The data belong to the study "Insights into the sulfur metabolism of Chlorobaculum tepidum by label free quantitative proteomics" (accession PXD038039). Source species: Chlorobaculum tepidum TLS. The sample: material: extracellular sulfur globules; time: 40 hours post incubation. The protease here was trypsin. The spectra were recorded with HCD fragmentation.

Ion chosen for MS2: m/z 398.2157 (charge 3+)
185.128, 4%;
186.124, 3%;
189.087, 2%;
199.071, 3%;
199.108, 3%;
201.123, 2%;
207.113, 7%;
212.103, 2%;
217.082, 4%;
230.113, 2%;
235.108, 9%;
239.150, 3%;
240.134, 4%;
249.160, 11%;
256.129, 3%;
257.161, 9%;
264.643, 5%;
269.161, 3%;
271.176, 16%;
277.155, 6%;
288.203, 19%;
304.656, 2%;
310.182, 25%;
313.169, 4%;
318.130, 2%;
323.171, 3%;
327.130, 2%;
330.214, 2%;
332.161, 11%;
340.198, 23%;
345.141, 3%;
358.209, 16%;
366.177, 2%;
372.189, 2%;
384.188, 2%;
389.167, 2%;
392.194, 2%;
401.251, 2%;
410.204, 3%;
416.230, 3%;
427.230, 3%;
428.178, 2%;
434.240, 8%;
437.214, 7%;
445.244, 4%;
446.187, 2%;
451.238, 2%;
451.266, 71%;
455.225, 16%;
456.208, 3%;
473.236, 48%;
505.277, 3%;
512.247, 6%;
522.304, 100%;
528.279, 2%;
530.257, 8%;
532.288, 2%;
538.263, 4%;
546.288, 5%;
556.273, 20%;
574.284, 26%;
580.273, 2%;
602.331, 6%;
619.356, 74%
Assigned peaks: y2+ +LR at 288.20, y3+ +Y at 451.27, y4+ +A at 522.30, y5+ +P at 619.36, y5++ at 310.18, b2+ +KG at 186.12, b3+ +A at 257.16, b4+ +T at 358.21, b5+ +D at 473.24, b6+ +T at 574.28, y2-NH3+ at 271.18, y3-NH3+ at 434.24, y4-NH3+ at 505.28, y5-NH3+ at 602.33, b3-H2O+ at 239.15, b3-NH3+ at 240.13, b4-H2O+ at 340.20, b5-H2O+ at 455.23, b5-NH3+ at 456.21, b6-H2O+ at 556.27, a4+ at 330.21, a5+ at 445.24, a6+ at 546.29, int TD-CO at 189.09, int TD-H2O at 199.07, int TP at 199.11, int AY-CO at 207.11, int GAT-H2O at 212.10, int TD at 217.08, int GAT at 230.11, int AY at 235.11, int YL-CO at 249.16, int YL at 277.16, int TDT at 318.13, int PAY at 332.16, int GATD at 345.14, int ATDT at 389.17
Interpretation: KGATDTPAYLR (secure, 99%)
PTMs: none | Theoretical neutral mass: 1191.6248 Da | Mass error: +0.4 ppm | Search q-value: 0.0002 | Source protein: Cell division protein FtsZ (ftsZ, Q8KGD8) | Residues: 416-426